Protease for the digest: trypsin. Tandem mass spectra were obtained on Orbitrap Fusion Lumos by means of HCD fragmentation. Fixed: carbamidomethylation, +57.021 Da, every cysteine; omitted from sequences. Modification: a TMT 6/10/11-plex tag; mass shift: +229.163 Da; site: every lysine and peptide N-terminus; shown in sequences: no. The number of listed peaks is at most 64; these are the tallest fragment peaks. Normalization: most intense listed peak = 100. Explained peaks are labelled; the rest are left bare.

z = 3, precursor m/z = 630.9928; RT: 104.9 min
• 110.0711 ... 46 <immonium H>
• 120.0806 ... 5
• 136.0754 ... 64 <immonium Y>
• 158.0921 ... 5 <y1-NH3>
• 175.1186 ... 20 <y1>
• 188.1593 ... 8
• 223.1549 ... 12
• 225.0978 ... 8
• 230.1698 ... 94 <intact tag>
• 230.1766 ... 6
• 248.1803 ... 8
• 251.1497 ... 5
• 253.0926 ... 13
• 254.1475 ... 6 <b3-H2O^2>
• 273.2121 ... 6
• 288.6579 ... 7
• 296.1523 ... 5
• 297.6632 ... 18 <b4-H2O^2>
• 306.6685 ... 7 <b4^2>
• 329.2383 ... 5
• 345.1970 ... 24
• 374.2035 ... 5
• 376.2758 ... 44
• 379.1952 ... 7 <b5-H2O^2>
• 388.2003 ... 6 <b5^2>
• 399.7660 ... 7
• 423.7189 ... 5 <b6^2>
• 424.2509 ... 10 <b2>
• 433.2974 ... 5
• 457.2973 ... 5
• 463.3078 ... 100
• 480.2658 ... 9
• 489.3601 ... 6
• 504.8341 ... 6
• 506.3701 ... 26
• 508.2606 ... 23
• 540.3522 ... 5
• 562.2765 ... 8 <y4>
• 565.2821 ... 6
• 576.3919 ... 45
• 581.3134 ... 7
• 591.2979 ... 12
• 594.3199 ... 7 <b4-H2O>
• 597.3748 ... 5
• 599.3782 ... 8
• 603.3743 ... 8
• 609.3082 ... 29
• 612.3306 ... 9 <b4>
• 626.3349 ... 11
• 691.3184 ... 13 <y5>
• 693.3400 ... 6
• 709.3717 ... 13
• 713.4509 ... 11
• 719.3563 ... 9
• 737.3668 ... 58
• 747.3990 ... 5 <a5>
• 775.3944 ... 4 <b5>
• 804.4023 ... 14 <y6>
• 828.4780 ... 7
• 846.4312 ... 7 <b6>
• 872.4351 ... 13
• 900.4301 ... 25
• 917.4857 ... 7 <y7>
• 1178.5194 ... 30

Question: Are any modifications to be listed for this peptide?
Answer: Nope.

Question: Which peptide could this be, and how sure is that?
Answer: GHTSYAQLLEQCVR, probability 95%
Likely interfering peptide: DYTQYYDHISK (3+), giving 376.2758 -> y1; 463.3078 -> y2; 508.2606 -> b2; 576.3919 -> y3; 609.3082 -> b3; 713.4509 -> y4; 737.3668 -> b4; 828.4780 -> y5; 900.4301 -> b5; 1178.5194 -> b7